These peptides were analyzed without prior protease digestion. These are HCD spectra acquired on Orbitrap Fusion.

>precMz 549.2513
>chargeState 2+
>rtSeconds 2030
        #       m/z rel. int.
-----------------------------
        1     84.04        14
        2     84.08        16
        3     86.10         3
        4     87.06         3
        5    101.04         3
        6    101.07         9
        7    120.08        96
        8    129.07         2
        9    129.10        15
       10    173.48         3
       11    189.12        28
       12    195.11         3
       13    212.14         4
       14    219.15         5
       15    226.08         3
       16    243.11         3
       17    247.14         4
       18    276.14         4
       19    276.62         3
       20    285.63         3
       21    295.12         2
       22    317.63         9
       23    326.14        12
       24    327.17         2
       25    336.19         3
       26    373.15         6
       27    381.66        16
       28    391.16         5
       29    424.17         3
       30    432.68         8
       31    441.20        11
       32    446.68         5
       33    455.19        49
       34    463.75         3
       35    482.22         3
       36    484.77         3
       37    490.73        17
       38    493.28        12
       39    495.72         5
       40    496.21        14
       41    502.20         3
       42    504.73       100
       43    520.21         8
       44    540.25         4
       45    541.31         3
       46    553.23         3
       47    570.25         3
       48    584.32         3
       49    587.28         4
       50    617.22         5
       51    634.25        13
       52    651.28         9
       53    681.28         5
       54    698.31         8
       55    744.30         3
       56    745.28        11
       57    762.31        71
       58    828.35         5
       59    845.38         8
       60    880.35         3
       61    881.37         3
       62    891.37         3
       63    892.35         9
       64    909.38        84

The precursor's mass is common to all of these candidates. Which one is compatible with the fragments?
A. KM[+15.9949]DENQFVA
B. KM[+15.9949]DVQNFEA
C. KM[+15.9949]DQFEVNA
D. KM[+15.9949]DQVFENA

A, i.e. KM[+15.9949]DENQFVA. b and y ions matched in the spectrum: 12 for A, 3 for B, 3 for C and 3 for D.

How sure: near certain
Identified fragments:
mz,ion
189.12,y2
336.19,y3
276.14,b2
391.16,b3
520.21,b4
634.25,b5
317.63,b5^2+
762.31,b6
381.66,b6^2+
909.38,b7
455.19,b7^2+
504.73,b8^2+
212.14,b2-CH4SO
327.17,b3-CH4SO
502.20,b4-H2O
570.25,b5-CH4SO
617.22,b5-NH3
698.31,b6-CH4SO
744.30,b6-H2O
745.28,b6-NH3
373.15,b6-NH3^2+
845.38,b7-CH4SO
891.37,b7-H2O
892.35,b7-NH3
446.68,b7-NH3^2+
495.72,b8-H2O^2+
496.21,b8-NH3^2+
540.25,parent-H2O^2+
219.15,internal-FV-CO
243.11,internal-NQ
247.14,internal-FV
84.04,immonium E-H2O
84.08,immonium K-NH3
87.06,immonium N
101.07,immonium Q
120.08,immonium F